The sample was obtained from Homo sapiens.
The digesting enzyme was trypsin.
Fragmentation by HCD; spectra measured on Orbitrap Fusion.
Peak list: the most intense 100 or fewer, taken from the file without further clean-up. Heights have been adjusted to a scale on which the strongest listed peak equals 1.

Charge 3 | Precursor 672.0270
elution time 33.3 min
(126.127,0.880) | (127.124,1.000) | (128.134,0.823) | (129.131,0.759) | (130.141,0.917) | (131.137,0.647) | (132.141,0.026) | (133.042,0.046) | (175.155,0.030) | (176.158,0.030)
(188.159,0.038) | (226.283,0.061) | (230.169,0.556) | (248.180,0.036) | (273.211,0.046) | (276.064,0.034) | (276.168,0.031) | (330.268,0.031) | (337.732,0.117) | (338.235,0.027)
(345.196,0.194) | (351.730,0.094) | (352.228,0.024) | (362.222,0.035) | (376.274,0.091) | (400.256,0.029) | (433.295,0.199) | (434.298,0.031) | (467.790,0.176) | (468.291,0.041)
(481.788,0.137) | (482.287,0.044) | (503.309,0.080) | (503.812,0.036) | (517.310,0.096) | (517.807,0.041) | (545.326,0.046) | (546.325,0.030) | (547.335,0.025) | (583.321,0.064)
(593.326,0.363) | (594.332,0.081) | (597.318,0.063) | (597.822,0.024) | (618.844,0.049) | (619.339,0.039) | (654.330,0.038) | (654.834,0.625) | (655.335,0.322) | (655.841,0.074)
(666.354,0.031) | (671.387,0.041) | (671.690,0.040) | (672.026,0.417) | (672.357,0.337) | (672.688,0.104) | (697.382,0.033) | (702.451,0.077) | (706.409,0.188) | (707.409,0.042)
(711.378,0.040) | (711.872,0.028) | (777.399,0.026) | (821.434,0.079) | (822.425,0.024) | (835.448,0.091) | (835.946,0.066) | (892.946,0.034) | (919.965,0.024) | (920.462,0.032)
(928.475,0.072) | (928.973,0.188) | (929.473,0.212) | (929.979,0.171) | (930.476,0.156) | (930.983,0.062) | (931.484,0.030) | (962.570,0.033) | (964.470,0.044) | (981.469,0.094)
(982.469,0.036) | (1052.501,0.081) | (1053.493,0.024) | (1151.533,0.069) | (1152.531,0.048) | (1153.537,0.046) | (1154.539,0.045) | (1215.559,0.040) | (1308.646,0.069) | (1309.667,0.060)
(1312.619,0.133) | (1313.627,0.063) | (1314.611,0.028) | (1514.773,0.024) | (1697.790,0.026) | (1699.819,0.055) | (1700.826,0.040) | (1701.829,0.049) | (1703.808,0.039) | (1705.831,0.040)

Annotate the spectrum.
reporter ion: 126.127
reporter ion: 127.124
reporter ion: 128.134
reporter ion: 129.131
reporter ion: 130.141
reporter ion: 131.137
reporter ion M+1: 132.141
Imm-C(cam): 133.042
whole tag: 230.169
internal C[+57.0215]D: 276.064
b1: 345.196
b2++: 351.730
b2++ M+1: 352.228
y1: 376.274
b3++: 400.256
y2: 433.295
y2 M+1: 434.298
b4++: 481.788
b4++ M+1: 482.287
b5++: 517.310
b5++ M+1: 517.807
y3: 593.326
y3 M+1: 594.332
b6++: 597.318
b6++ M+1: 597.822
b7++: 654.834
b7++ M+1: 655.335
b7++ M+2: 655.841
prec-NH3+++: 666.354
prec+++: 672.026
prec+++ M+1: 672.357
prec+++ M+2: 672.688
b2: 702.451
y4: 706.409
y4 M+1: 707.409
b8++: 711.378
y5: 821.434
y10++: 835.448
y10++ M+1: 835.946
b4: 962.570
y6: 981.469
y6 M+1: 982.469
y7: 1052.501
y8: 1215.559
y9: 1312.619
y9 M+1: 1313.627

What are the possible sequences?
[+229.1629]-DK[+229.1629]PYAC[+57.0215]DIC[+57.0215]GK[+229.1629]
Confidence: confident, 99%
Other possibilities: none close

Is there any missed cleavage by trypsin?
No, none.

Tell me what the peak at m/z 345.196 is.
The peak at m/z 345.196 comes from b1, that is, the first residue (D), charge 1+.

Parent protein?
Zinc finger protein ubi-d4 (DPF2, Q92785), residues 206 to 216.

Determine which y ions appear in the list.
y1, y2, y3, y4, y5, y6, y7, y8, y9 and y10.